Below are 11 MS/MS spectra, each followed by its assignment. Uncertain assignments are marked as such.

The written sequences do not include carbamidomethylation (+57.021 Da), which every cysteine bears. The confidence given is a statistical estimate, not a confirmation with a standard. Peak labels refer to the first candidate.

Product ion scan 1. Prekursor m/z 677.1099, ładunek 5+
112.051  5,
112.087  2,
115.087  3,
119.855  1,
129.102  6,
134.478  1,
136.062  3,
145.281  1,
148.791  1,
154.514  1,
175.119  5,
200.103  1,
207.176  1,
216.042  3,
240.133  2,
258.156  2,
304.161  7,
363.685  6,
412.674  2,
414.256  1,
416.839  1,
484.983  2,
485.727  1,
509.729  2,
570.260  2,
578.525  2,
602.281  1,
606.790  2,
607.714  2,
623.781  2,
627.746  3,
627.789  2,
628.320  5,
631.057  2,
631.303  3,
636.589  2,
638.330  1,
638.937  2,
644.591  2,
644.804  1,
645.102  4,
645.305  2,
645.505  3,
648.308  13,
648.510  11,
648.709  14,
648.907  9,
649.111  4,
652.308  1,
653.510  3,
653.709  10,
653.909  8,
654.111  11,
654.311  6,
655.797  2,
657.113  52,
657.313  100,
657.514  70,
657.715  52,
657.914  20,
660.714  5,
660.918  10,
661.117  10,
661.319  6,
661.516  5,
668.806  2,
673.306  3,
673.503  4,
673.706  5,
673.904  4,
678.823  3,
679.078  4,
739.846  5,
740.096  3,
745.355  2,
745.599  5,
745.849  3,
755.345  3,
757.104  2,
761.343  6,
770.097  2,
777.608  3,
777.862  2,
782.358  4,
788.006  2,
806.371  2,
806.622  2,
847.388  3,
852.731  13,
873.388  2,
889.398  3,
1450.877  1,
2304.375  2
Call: none found

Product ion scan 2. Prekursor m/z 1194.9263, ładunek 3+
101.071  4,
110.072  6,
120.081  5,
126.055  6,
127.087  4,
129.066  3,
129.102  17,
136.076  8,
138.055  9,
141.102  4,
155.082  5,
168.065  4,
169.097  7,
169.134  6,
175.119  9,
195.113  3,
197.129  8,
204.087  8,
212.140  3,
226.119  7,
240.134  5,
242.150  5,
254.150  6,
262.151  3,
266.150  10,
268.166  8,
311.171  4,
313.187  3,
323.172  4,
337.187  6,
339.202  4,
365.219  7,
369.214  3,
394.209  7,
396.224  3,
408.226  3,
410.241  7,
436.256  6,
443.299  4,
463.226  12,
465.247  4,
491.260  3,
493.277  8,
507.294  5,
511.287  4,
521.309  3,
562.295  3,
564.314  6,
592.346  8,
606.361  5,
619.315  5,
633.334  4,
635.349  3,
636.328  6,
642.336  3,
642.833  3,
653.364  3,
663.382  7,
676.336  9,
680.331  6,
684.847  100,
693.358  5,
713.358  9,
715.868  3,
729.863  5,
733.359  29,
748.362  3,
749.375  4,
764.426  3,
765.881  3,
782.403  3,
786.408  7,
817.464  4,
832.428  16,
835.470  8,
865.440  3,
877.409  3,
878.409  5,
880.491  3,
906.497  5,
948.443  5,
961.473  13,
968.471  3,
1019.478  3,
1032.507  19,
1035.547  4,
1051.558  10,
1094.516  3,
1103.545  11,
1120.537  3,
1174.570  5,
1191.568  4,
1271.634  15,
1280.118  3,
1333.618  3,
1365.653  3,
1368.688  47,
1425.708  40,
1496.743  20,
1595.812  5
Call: no confident match

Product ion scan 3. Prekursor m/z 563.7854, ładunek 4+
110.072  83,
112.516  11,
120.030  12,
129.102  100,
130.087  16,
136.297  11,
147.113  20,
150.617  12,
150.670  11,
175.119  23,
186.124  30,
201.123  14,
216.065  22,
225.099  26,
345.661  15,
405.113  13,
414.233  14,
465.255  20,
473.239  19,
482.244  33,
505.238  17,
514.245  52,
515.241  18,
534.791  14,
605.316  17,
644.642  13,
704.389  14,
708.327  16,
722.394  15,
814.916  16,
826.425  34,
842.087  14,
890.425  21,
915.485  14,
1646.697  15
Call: not identified

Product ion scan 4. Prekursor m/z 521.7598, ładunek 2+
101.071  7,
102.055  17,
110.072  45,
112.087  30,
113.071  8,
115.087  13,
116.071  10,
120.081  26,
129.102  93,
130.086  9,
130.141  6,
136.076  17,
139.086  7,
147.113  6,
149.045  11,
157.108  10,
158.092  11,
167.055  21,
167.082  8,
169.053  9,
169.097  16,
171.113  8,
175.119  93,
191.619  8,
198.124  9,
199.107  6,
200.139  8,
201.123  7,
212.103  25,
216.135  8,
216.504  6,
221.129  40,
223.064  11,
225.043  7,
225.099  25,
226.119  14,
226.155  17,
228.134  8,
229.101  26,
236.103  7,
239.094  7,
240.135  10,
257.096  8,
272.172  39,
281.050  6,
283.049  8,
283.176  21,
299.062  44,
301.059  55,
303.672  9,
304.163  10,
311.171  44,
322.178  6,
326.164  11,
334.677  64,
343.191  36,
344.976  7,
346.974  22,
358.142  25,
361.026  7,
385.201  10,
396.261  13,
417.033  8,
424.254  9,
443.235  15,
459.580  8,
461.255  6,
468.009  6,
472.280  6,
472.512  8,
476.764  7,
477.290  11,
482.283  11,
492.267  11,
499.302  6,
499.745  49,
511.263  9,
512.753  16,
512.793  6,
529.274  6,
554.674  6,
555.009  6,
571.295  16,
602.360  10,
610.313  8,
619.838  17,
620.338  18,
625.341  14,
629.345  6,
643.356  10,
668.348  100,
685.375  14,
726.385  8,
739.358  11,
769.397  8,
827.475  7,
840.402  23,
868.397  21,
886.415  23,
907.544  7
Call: unidentified

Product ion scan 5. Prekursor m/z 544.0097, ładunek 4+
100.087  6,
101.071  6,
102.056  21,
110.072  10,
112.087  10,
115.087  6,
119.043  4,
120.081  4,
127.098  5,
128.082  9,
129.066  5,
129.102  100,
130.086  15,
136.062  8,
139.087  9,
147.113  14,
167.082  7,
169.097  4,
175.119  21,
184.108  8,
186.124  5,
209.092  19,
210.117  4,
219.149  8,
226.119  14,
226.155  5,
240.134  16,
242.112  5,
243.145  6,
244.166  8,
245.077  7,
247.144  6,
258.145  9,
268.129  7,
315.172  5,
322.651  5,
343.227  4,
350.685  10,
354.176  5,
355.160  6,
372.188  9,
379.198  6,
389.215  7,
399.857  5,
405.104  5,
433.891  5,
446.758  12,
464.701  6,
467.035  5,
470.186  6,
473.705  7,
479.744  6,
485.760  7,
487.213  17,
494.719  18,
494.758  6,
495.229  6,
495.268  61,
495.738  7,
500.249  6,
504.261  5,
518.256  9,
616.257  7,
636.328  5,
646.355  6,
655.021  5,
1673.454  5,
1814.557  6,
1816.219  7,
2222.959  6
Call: no peptide assigned

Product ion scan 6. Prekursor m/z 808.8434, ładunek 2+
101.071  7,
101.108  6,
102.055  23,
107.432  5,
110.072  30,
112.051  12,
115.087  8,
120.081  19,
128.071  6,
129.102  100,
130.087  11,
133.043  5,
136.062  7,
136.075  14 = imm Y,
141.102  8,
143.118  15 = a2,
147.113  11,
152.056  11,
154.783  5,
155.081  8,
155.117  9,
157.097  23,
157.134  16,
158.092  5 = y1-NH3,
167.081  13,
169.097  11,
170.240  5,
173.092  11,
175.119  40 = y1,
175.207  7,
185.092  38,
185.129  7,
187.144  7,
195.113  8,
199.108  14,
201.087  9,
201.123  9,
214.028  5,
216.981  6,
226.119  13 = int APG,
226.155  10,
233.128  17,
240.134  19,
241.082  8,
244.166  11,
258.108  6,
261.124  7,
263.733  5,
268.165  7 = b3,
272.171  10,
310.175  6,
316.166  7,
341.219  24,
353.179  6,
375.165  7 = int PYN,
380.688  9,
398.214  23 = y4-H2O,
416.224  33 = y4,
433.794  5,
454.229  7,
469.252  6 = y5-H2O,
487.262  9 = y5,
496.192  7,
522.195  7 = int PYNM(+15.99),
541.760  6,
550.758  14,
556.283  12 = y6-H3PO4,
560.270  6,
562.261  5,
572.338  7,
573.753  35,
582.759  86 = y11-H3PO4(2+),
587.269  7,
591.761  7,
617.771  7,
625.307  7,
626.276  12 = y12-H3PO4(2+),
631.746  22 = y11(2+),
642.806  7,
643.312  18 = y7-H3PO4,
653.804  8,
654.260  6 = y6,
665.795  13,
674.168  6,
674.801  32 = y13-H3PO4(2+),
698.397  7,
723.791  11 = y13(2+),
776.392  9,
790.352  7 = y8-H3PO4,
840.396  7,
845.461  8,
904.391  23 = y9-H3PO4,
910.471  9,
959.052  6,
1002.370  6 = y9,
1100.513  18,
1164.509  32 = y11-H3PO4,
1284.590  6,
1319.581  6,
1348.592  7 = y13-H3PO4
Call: GLPSPYNM(+15.99)SS(+79.97)APGSR
Confidence in the match: 55%
Competing matches: GLPSPYNM(+15.99)SSAPGS(+79.97)R (prob. 45%)

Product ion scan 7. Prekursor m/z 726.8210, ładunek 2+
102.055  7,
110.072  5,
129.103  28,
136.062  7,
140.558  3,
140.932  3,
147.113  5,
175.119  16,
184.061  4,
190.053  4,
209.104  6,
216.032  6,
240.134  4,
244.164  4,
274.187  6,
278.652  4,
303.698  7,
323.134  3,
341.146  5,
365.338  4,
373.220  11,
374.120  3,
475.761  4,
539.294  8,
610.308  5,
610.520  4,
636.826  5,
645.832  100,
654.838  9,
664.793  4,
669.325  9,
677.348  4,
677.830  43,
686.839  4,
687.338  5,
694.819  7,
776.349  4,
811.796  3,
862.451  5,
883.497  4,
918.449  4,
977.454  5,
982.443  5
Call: no reliable match

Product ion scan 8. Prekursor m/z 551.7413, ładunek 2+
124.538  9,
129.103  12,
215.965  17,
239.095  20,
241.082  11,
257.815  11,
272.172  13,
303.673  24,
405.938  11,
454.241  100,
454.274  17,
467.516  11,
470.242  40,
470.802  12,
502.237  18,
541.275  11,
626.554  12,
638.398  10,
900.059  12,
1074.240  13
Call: unidentified

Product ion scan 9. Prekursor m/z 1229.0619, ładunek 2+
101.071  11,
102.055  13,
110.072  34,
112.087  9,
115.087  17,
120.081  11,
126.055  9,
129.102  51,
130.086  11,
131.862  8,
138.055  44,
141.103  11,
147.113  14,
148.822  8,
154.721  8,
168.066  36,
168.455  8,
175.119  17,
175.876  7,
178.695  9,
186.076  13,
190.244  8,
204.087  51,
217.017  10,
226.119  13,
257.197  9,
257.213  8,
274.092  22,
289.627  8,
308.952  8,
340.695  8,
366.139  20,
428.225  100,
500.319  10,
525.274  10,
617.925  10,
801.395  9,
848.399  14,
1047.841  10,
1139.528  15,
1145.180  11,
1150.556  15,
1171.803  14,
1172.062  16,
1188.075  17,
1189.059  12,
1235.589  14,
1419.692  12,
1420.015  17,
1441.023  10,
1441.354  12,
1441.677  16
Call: unidentified

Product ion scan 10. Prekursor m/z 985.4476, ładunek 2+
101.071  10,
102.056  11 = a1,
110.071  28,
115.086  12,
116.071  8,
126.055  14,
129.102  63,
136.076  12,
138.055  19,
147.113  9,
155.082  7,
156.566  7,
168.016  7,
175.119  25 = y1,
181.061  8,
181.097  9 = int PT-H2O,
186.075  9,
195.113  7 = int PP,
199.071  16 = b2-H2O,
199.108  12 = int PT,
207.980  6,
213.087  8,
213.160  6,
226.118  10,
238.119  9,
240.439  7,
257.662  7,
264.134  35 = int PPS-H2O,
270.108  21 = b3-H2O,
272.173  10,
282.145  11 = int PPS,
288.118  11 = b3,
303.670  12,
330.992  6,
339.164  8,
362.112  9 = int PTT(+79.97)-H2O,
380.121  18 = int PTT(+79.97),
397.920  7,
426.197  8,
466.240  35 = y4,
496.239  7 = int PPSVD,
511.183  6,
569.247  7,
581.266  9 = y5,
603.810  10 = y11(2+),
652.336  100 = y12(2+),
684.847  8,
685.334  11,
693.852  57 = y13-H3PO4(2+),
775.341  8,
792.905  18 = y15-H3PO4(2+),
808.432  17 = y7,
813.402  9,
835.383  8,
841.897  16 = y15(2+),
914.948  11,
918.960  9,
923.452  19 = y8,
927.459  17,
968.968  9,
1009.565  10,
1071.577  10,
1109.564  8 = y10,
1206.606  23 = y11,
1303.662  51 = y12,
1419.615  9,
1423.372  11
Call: (+42.01)-SSAPTT(+79.97)PPSVDKVDGFSR
Confidence in the match: 95%
Competing matches: nothing close

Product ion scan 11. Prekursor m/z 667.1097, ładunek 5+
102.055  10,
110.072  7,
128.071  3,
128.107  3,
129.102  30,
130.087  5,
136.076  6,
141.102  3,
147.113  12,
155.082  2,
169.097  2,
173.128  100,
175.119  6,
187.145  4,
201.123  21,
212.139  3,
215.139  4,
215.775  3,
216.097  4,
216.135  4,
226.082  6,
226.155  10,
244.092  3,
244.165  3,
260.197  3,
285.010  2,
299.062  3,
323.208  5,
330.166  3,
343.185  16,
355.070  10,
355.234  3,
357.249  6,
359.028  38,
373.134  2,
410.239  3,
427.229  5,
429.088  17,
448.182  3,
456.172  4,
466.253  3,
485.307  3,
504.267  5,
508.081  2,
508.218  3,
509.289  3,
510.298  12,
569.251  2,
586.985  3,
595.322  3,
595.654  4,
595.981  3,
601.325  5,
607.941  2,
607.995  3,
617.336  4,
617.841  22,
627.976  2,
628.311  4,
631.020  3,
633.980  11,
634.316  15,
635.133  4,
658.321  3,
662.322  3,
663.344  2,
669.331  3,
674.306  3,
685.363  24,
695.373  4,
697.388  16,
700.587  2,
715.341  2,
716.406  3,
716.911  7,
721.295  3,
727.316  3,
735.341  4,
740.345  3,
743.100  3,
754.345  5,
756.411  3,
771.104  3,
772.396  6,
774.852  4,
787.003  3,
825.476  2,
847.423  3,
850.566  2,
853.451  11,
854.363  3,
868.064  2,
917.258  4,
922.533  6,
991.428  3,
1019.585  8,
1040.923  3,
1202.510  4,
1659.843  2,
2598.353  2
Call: unknown

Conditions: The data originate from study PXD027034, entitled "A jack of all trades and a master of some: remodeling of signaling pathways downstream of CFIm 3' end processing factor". Sample species: Homo sapiens. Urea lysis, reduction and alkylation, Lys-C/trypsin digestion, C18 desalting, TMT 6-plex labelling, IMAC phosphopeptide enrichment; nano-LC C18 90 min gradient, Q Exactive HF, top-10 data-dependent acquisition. Instrument: Q Exactive HF.